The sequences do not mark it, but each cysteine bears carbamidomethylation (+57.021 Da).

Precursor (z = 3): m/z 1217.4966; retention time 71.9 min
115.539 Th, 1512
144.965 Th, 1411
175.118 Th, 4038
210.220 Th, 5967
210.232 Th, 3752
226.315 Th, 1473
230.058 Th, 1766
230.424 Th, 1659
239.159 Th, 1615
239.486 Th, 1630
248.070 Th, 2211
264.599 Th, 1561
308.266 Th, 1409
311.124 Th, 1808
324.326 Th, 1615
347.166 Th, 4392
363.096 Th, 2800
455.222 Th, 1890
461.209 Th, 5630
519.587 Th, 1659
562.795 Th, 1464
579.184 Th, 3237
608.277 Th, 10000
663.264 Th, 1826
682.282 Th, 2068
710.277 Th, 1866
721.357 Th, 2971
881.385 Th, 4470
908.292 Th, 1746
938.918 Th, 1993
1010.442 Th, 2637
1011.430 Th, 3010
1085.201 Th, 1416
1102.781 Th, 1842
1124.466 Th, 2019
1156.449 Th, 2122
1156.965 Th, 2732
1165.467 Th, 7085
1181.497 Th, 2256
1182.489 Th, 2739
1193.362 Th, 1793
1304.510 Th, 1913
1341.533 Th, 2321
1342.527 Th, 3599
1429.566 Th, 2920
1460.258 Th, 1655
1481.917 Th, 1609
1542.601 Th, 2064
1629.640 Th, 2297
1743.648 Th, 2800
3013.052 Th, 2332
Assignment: SCDSFIGFGTSYPASAQMNSNSCGNECIFNGDR (near certain, 99%)
Mods: only the fixed ones | Elemental formula: C149H220N44O56S4 | Bonds covered: 16 of 32 | From protein: Uncharacterized skeletal organic matrix protein 5-like (LOC116303606, A0A6P8IS24) | Residues: 152-184 | Neutral mass: 3649.468 Da | Order taken from the database: S1-C2, S4-I6, G7-M18, N21-S22, G31-D32
Assigned peaks: [(608.277, "y5"), (461.209, "y4"), (881.385, "y7"), (347.166, "y3"), (175.118, "y1"), (1342.527, "y11 M+1"), (579.184, "b5-18"), (721.357, "y6"), (363.096, "b3"), (1743.648, "y15"), (1010.442, "y8"), (1341.533, "y11"), (1629.640, "y14"), (1181.497, "y10"), (248.070, "b2"), (1156.449, "y21-17(2+)"), (682.282, "a6"), (1542.601, "y13"), (1124.466, "y9"), (1304.510, "b12-18"), (455.222, "PASAQ internal"), (710.277, "b6"), (230.058, "b2-18")]

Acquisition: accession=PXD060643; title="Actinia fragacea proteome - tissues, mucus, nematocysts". Species: Actinia fragacea. Recorded for this sample: material: nematocysts; extract: SDT buffer protein extract, trypsin digest. Protein cleavage by trypsin. What were the spectra measured on? Q Exactive HF.